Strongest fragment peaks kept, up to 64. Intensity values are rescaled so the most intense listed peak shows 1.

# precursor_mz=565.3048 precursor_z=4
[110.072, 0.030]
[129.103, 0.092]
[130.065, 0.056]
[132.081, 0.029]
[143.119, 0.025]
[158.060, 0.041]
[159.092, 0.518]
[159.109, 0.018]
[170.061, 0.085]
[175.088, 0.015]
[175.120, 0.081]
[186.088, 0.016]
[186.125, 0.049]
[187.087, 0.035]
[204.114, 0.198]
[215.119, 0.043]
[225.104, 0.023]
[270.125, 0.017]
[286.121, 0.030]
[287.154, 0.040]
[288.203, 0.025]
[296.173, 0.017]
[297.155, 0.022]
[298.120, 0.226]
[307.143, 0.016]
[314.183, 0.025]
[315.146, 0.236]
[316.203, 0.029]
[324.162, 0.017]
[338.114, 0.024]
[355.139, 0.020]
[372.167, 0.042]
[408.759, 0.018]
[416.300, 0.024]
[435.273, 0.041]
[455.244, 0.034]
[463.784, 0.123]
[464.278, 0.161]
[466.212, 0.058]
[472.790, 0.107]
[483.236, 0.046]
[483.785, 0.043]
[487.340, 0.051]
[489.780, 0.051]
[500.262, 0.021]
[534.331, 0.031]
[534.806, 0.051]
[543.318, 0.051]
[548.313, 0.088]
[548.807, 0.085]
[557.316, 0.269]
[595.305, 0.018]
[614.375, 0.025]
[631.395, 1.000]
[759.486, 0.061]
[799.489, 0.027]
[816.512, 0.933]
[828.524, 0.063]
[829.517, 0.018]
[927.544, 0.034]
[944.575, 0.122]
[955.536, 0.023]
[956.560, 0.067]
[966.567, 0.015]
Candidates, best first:
1. GLWHTPADQTGHGSLNVALRK | 0.60
Ions assigned:
- 110.07: imm(H)
- 129.10: y1-H2O+
- 143.12: a2+
- 159.09: imm(W)
- 416.30: y3+
- 487.34: y4+
- 595.31: b5+

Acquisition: Species: Saccharomyces cerevisiae. Recorded for this sample: material: mitochondria; genotype: wild type; method: Orbitrap Exploris 480, DDA positive mode. Enzyme: trypsin. Precursors were fragmented using HCD.